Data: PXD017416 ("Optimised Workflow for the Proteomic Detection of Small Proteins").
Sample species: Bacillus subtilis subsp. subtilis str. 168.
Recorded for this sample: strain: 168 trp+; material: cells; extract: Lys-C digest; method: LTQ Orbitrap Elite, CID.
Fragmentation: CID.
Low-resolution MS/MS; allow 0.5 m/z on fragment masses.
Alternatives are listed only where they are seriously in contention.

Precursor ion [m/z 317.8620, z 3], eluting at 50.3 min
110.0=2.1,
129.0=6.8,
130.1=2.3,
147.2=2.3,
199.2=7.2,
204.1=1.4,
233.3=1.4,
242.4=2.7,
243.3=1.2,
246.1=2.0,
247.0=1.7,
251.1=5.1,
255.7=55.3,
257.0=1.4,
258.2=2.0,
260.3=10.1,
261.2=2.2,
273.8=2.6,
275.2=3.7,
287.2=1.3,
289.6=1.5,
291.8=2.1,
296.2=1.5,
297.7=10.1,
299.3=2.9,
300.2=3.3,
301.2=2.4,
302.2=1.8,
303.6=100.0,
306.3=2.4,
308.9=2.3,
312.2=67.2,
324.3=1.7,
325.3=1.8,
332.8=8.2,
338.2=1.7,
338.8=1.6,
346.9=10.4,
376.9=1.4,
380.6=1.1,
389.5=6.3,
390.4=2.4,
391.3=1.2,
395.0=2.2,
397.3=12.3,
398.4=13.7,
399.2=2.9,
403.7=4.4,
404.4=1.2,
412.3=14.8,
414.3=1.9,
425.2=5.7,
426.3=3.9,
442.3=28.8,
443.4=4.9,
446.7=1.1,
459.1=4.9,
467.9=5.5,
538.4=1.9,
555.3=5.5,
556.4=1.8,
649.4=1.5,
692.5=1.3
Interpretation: [+43.0058]-LRELHLK (high)
Modified residues: carbamylation on the N-terminus | Calculated mass: 950.5661 Da | Mass error: -2.1 ppm | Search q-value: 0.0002 | From protein: Mannose-6-phosphate isomerase ManA (manA, O31646) | Position in protein: 205-211 | Species: Bacillus subtilis | Measured neutral mass: 950.564 Da
Assignments: y1 147.2, y2 260.3, y3 397.3, y4++ 255.7, y6++ 398.4, b3 442.3, b4 555.3, b5++ 346.9, b3-NH3 425.2, parent-H2O+++ 312.2, imm. H 110.0, b3 iso1 443.4, b4 iso1 556.4